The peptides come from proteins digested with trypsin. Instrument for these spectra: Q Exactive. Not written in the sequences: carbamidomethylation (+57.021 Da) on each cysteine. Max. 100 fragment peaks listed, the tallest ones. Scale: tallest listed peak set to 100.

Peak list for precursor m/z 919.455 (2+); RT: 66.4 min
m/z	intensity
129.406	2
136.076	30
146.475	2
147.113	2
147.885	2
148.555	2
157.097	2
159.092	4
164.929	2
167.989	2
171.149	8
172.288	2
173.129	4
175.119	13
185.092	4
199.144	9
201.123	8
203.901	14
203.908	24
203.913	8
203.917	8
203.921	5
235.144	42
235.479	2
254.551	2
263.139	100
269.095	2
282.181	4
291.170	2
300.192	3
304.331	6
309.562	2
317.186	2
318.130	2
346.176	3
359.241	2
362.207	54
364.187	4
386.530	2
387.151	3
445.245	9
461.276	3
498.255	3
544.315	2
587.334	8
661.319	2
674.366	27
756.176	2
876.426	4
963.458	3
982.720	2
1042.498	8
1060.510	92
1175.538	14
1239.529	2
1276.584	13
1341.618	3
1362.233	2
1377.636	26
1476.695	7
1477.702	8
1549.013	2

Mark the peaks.
| m/z | ion |
|---|---|
| 175.119 | y1 |
| 359.241 | y3 |
| 587.334 | y5 |
| 674.366 | y6 |
| 876.426 | y8 |
| 963.458 | y9 |
| 1060.510 | y10 |
| 1175.538 | y11 |
| 1276.584 | y12 |
| 1377.636 | y13 |
| 1476.695 | y14 |
| 263.139 | b2 |
| 362.207 | b3 |
| 461.276 | b4 |
| 1042.498 | y10-H2O |
| 544.315 | b5-H2O |
| 235.144 | a2 |
| 157.097 | int(PS-CO) |
| 171.149 | int(VV-CO) |
| 173.129 | int(VT-CO) |
| 185.092 | int(PS) |
| 199.144 | int(VV) |
| 201.123 | int(VT) |
| 282.181 | int(VVT-H2O) |
| 300.192 | int(VVT) |
| 318.130 | int(TTD) |
| 387.151 | int(DPSS) |
| 136.076 | Imm-Y |
| 1477.702 | y14 iso1 |

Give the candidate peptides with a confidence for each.
VYVVTTDPSSDSPMALR (prob. 99%)